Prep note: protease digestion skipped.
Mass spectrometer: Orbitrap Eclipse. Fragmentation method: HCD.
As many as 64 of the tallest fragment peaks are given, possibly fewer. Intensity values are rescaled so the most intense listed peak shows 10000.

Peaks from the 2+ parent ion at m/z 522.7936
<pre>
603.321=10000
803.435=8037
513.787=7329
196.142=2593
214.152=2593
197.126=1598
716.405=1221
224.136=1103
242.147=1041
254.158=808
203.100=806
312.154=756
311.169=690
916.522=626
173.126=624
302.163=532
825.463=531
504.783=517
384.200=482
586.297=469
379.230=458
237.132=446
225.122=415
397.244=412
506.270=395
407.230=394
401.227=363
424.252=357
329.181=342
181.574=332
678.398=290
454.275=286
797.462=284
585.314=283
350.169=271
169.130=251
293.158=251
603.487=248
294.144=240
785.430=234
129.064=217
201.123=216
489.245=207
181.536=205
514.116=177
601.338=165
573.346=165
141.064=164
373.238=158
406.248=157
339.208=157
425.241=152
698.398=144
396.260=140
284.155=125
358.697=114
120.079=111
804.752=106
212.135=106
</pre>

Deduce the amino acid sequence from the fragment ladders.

The precursor m/z of 522.7936 at charge 2+ translates to a neutral mass of 1043.573 Da.

y ladder from the C-terminus, baseline water + proton = 19.018:
y2 203.100: +184.082 = possibly P + S
y3 350.169: +147.069 = F
y4 506.270: +156.101 = R
y5 603.321: +97.051 = P
y6 716.405: +113.084 = L/I
y7 803.435: +87.030 = S
y8 916.522: +113.087 = L/I
MH+ minus the last y ion: 128.06 = Q

The b ladder begins at 1.007 (a proton) and is read from the N-terminus:
b2 242.147: +241.140 = possibly L/I + Q
b3 329.181: +87.034 = S

Partial sequence: QLSLPRF<184.082>. Each L may be isoleucine.

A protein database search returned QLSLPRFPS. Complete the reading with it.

PS accounts for the 184.082 gap (calc. 184.085).
The peptide's calculated mass is 1043.576 Da.

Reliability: 99%
Annotation: 603.32 y5, 803.44 y7, 513.79 precursor-H2O 2+, 214.15 a2, 716.41 y6, 224.14 b2-H2O, 242.15 b2, 254.16 internal-PR, 203.10 y2, 312.15 b3-NH3, 311.17 b3-H2O, 916.52 y8, 173.13 internal-LS-CO, 302.16 y5 2+, 825.46 b7-NH3, 586.30 y5-NH3, 225.12 b2-NH3, 506.27 y4, 401.23 internal-PRF, 424.25 b4-H2O, 329.18 b3, 678.40 b6-NH3, 454.28 internal-SLPR, 585.31 y5-H2O, 350.17 y3, 293.16 y5-H2O 2+, 785.43 y7-H2O, 201.12 internal-LS, 489.25 y4-NH3, 339.21 b6-H2O 2+, 425.24 b4-NH3, 698.40 y6-H2O, 120.08 imm F